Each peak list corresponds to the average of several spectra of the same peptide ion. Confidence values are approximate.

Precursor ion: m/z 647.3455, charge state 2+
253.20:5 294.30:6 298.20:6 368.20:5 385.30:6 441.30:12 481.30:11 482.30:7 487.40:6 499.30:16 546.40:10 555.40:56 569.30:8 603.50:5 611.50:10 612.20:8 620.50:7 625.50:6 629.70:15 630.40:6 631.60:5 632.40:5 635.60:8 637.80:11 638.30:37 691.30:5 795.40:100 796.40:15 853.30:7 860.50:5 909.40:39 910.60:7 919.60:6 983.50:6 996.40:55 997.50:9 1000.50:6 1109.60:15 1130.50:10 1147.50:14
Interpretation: ALLSNPEQFFK - very high, 99%
Calculated monoisotopic mass: 1292.6765 Da
Explained intensity: 81%
Stretches of unproven order: P6-E7
Fragment assignments:
253.20 5 n/a
294.30 6 y2
298.20 6 b3
368.20 5 b4-NH3
385.30 6 b4
441.30 12 y3
481.30 11 b5-H2O
482.30 7 n/a
487.40 6 n/a
499.30 16 b5
546.40 10 y9-H2O²⁺
555.40 56 y9²⁺
569.30 8 y4
603.50 5 n/a
611.50 10 n/a
612.20 8 y10²⁺
620.50 7 n/a
625.50 6 n/a
629.70 15 n/a
630.40 6 n/a
631.60 5 n/a
632.40 5 n/a
635.60 8 n/a
637.80 11 n/a
638.30 37 p-H2O²⁺
691.30 5 n/a
795.40 100 y6
796.40 15 y6 M+1
853.30 7 b8
860.50 5 n/a
909.40 39 y7
910.60 7 y7 M+1
919.60 6 n/a
983.50 6 b9-NH3
996.40 55 y8
997.50 9 y8 M+1
1000.50 6 b9
1109.60 15 y9
1130.50 10 b10-NH3
1147.50 14 b10

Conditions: Organism: Schizosaccharomyces pombe. Fragmentation: CID. The fragment scans are low resolution (about ±0.5 m/z).